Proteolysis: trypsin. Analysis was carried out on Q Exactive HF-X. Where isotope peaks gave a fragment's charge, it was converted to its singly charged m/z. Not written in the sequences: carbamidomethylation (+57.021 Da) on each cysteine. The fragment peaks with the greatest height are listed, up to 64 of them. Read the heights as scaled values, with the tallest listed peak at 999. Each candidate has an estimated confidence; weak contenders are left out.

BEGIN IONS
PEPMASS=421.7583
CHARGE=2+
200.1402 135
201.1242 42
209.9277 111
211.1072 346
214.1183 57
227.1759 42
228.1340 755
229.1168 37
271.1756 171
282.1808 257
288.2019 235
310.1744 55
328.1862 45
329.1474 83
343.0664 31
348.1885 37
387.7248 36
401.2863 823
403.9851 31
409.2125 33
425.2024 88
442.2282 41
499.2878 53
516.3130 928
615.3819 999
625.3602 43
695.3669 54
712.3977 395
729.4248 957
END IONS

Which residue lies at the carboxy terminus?
Arginine, R.

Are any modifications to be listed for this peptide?
No.

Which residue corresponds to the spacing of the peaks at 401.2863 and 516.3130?
Difference 115.0267, in line with aspartate (D) (residue mass 115.0269).

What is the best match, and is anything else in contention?
1. VAGVDLLR (90%)

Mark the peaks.
288.2019 (y2); 401.2863 (y3); 516.3130 (y4); 615.3819 (y5); 228.1340 (b3); 442.2282 (b5); 271.1756 (y2-17); 499.2878 (y4-17); 200.1402 (a3); 201.1242 (int. DL-28); 227.1759 (int. LL); 229.1168 (int. DL); 328.1862 (int. VDL)

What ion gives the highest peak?
The signal at m/z 615.3819 is annotated y5: the last 5 residues (VDLLR), charge 1+.

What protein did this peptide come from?
Probable alpha-L-glutamate ligase (rimK, B1XQE7, Picosynechococcus sp.), residues 244 to 251.